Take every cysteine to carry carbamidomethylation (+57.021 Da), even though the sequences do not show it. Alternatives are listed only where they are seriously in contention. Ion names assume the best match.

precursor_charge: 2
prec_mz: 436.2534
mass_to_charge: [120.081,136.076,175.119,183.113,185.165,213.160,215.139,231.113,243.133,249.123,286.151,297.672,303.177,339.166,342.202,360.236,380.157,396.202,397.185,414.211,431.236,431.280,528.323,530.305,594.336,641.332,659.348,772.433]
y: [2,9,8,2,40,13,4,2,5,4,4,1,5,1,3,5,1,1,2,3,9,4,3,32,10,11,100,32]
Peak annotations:
- 175.119: y1
- 185.165: a2
- 213.160: b2
- 215.139: internal-LE-CO
- 243.133: internal-LE
- 286.151: y2-NH3
- 303.177: y2
- 342.202: b3
- 414.211: y3-NH3
- 431.236: y3
- 530.305: y4
- 641.332: y5-H2O
- 659.348: y5
- 772.433: y6
Rank 1: VLEVQQR [99%]
PTMs: none | Chemical formula: C37H66N12O12 | Share of listed intensity explained: 85% | Backbone bonds with an ion: 6 of 6 | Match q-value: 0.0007 | Neutral mass: 870.492 Da

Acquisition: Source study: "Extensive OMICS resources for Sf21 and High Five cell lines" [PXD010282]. Organisms in this study: Spodoptera frugiperda and Trichoplusia ni. Digest: trypsin. These are deconvoluted peaks, so an ion of higher charge, the precursor included, can appear at its 1+ m/z.